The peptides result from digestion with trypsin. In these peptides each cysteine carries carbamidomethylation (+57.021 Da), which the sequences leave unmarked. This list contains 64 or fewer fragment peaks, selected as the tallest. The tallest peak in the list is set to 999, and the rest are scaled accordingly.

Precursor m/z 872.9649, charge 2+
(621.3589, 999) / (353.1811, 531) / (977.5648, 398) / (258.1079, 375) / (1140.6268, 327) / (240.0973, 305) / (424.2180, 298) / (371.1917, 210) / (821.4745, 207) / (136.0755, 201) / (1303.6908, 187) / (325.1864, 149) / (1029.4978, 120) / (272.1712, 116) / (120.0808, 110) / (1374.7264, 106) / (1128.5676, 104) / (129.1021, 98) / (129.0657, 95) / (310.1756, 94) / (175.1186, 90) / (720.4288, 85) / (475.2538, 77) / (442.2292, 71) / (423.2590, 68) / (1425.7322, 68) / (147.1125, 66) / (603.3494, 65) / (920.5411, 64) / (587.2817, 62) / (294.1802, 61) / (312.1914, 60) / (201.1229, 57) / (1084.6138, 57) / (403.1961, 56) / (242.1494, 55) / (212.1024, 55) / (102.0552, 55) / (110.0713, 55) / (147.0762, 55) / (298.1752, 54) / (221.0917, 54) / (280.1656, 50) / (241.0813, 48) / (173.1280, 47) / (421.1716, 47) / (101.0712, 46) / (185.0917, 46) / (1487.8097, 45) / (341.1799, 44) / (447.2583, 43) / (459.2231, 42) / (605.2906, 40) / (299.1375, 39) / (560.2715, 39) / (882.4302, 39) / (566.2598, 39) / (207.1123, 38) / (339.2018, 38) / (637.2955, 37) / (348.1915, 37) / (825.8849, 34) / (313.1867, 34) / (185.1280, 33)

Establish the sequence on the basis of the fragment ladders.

The precursor is at m/z 872.9649, its charge is 2+, and its neutral mass is 1743.915 Da.

Beginning at water plus a proton (19.018), read the y ions from the C-terminus:
y1 147.1125: +128.0947 = K
y2 310.1756: +163.0631 = Y
y3 423.2590: +113.0834 = L/I
y5 621.3589: +198.0999 = a gap that fits P + T (order open)
y7 821.4745: +200.1156 = a gap that fits L/I + S, or T + V (order open)
y8 920.5411: +99.0666 = V
y9 977.5648: +57.0237 = G
y10 1140.6268: +163.0620 = Y
y11 1303.6908: +163.0640 = Y
y12 1374.7264: +71.0356 = A
y13 1487.8097: +113.0833 = L/I
From the last y ion up to MH+: 257.11 = a gap that fits A + W, or E + Q (order open)

b series (read from the N-terminus; start 1.007, a proton):
b2 258.1079: +257.1006 = a gap that fits A + W, or C(+57.02) + P, or E + Q (order open)
b3 371.1917: +113.0838 = L/I
b4 442.2292: +71.0375 = A
b5 605.2906: +163.0614 = Y

That gives [gap 257.1006]LAYYGV[gap 200.1156][gap 198.0999]LYK; these steps do not settle the rest. L = Leu or Ile.

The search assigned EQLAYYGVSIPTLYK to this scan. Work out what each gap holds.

EQ accounts for the 257.1006 gap (calc. 257.101).
SI accounts for the 200.1156 gap (calc. 200.116).
PT accounts for the 198.0999 gap (calc. 198.100).
Total: 1743.908 Da calculated, 1743.915 Da from the precursor.

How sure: very high
Fragment ions:
m/z 101.0712: Imm-Q
m/z 102.0552: a1+
m/z 129.1021: y1-H2O+
m/z 136.0755: Imm-Y
m/z 147.1125: y1+
m/z 173.1280: int(SI-CO)
m/z 185.1280: int(LA)
m/z 201.1229: int(SI)
m/z 221.0917: int(YG)
m/z 240.0973: b2-H2O+
m/z 241.0813: b2-NH3+
m/z 242.1494: int(QL)
m/z 258.1079: b2+
m/z 280.1656: int(SIP-H2O)
m/z 294.1802: int(IPT-H2O)
m/z 298.1752: int(SIP)
m/z 310.1756: y2+
m/z 312.1914: int(IPT)
m/z 313.1867: int(QLA)
m/z 348.1915: int(LAY)
m/z 353.1811: b3-H2O+
m/z 371.1917: b3+
m/z 423.2590: y3+
m/z 424.2180: b4-H2O+
m/z 442.2292: b4+
m/z 475.2538: int(PTLY)
m/z 587.2817: b5-H2O+
m/z 603.3494: y5-H2O+
m/z 605.2906: b5+
m/z 621.3589: y5+
m/z 821.4745: y7+
m/z 920.5411: y8+
m/z 977.5648: y9+
m/z 1140.6268: y10+
m/z 1303.6908: y11+
m/z 1374.7264: y12+
m/z 1487.8097: y13+